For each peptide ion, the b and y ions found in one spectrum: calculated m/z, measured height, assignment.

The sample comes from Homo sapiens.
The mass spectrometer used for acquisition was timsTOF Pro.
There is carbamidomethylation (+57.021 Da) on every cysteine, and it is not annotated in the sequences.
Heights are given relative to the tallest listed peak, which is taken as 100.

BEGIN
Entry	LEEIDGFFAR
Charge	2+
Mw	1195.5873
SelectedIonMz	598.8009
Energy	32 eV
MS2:
m=243.13 i=80 [b2+]
m=372.18 i=100 [b3+]
m=393.22 i=20 [y3+]
m=540.29 i=34 [y4+]
m=597.31 i=48 [y5+]
m=600.29 i=52 [b5+]
m=712.34 i=44 [y6+]
m=825.43 i=53 [y7+]
m=954.47 i=68 [y8+]
m=1083.51 i=51 [y9+]
END

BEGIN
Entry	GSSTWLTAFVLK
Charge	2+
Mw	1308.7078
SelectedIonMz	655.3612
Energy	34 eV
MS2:
m=359.27 i=53 [y3+]
m=506.33 i=61 [y4+]
m=519.22 i=100 [b5+]
m=577.37 i=92 [y5+]
m=678.42 i=90 [y6+]
m=791.50 i=33 [y7+]
m=977.58 i=56 [y8+]
m=1078.63 i=96 [y9+]
m=1165.66 i=71 [y10+]
END

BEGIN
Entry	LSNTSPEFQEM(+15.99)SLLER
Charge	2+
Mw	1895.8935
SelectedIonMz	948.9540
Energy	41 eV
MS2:
m=416.21 i=91 [b4+]
m=503.25 i=100 [b5+]
m=530.33 i=54 [y4+]
m=600.30 i=8 [b6+]
m=617.36 i=68 [y5+]
m=729.34 i=38 [b7+]
m=893.44 i=35 [y7+]
m=1021.50 i=66 [y8+]
m=1394.66 i=81 [y11+]
END

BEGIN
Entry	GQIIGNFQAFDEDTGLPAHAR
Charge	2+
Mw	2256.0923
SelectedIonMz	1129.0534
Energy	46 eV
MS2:
m=383.21 i=100 [y3+]
m=551.30 i=80 [y5+]
m=730.39 i=71 [b7+]
m=822.46 i=69 [y8+]
m=1076.55 i=67 [b10+]
END

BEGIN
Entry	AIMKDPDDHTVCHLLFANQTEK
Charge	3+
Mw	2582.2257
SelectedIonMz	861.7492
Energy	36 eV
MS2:
m=316.17 i=31 [b3+]
m=505.26 i=46 [y4+]
m=559.29 i=68 [b5+]
m=562.76 i=35 [b10++]
m=600.82 i=36 [y10++]
m=612.29 i=48 [b11++]
m=680.84 i=52 [y11++]
m=690.34 i=26 [y6+]
m=692.31 i=35 [b12++]
m=730.37 i=52 [y12++]
m=760.83 i=57 [b13++]
m=771.37 i=22 [b7+]
m=780.90 i=45 [y13++]
m=817.38 i=28 [b14++]
m=837.41 i=55 [y7+]
m=849.43 i=100 [y14++]
m=873.92 i=55 [b15++]
m=886.40 i=25 [b8+]
m=906.94 i=40 [y15++]
m=950.49 i=70 [y8+]
m=1012.98 i=43 [y17++]
m=1023.46 i=23 [b9+]
m=1039.99 i=29 [b18++]
m=1063.58 i=38 [y9+]
m=1070.49 i=75 [y18++]
m=1104.02 i=51 [b19++]
m=1134.54 i=28 [y19++]
m=1154.55 i=45 [b20++]
m=1200.06 i=44 [y20++]
m=1200.64 i=24 [y10+]
m=1360.67 i=22 [y11+]
m=1459.74 i=9 [y12+]
END

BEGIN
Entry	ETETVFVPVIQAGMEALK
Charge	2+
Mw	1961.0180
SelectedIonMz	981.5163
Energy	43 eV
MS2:
m=461.19 i=82 [b4+]
m=560.26 i=96 [b5+]
m=591.32 i=91 [y5+]
m=707.32 i=78 [b6+]
m=806.39 i=100 [b7+]
m=847.43 i=80 [y8+]
m=1002.51 i=40 [b9+]
m=1115.60 i=47 [b10+]
m=1156.64 i=96 [y11+]
m=1255.71 i=62 [y12+]
m=1402.78 i=10 [y13+]
END

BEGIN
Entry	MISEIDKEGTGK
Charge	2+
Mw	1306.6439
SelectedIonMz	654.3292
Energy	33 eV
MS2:
m=305.18 i=66 [y3+]
m=491.25 i=54 [y5+]
m=619.34 i=54 [y6+]
m=734.37 i=78 [y7+]
m=847.45 i=50 [y8+]
m=946.46 i=100 [b8+]
m=976.49 i=59 [y9+]
m=1063.53 i=54 [y10+]
m=1176.61 i=39 [y11+]
END

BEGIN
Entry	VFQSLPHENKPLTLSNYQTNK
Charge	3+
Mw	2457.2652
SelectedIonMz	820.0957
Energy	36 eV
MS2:
m=247.14 i=28 [b2+]
m=261.16 i=21 [y2+]
m=327.17 i=11 [y5++]
m=362.20 i=27 [y3+]
m=375.20 i=30 [b3+]
m=462.23 i=12 [b4+]
m=484.25 i=12 [y8++]
m=490.26 i=16 [y4+]
m=575.32 i=30 [b5+]
m=590.81 i=28 [b10++]
m=591.31 i=20 [y10++]
m=639.34 i=14 [b11++]
m=639.84 i=41 [y11++]
m=653.33 i=16 [y5+]
m=672.37 i=12 [b6+]
m=695.88 i=13 [b12++]
m=703.89 i=20 [y12++]
m=746.40 i=22 [b13++]
m=760.91 i=25 [y13++]
m=767.37 i=34 [y6+]
m=802.94 i=12 [b14++]
m=809.43 i=21 [b7+]
m=825.43 i=12 [y14++]
m=854.40 i=27 [y7+]
m=893.96 i=28 [y15++]
m=903.48 i=28 [b16++]
m=938.47 i=14 [b8+]
m=942.48 i=100 [y16++]
m=967.48 i=15 [y8+]
m=985.01 i=19 [b17++]
m=999.03 i=21 [y17++]
m=1042.54 i=34 [y18++]
m=1049.04 i=15 [b18++]
m=1052.52 i=9 [b9+]
m=1068.53 i=30 [y9+]
m=1099.57 i=12 [b19++]
m=1106.57 i=16 [y19++]
m=1156.59 i=14 [b20++]
m=1180.11 i=23 [y20++]
m=1180.61 i=49 [b10+]
m=1181.62 i=11 [y10+]
m=1278.67 i=4 [y11+]
END

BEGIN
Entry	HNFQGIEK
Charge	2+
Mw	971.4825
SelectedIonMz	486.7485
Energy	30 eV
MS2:
m=276.16 i=63 [y2+]
m=399.18 i=81 [b3+]
m=446.26 i=70 [y4+]
m=527.24 i=100 [b4+]
m=574.32 i=8 [y5+]
m=584.26 i=81 [b5+]
m=697.34 i=67 [b6+]
m=721.39 i=94 [y6+]
m=826.38 i=60 [b7+]
m=835.43 i=49 [y7+]
END

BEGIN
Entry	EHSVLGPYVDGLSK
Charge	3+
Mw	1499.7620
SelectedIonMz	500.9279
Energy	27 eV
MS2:
m=234.14 i=100 [y2+]
m=267.11 i=26 [b2+]
m=354.14 i=43 [b3+]
m=404.25 i=28 [y4+]
m=439.73 i=43 [y8++]
m=453.21 i=35 [b4+]
m=519.28 i=94 [y5+]
m=566.29 i=54 [b5+]
m=618.35 i=63 [y6+]
m=623.31 i=62 [b6+]
m=781.41 i=31 [y7+]
m=878.46 i=36 [y8+]
m=883.43 i=39 [b8+]
m=935.48 i=28 [y9+]
END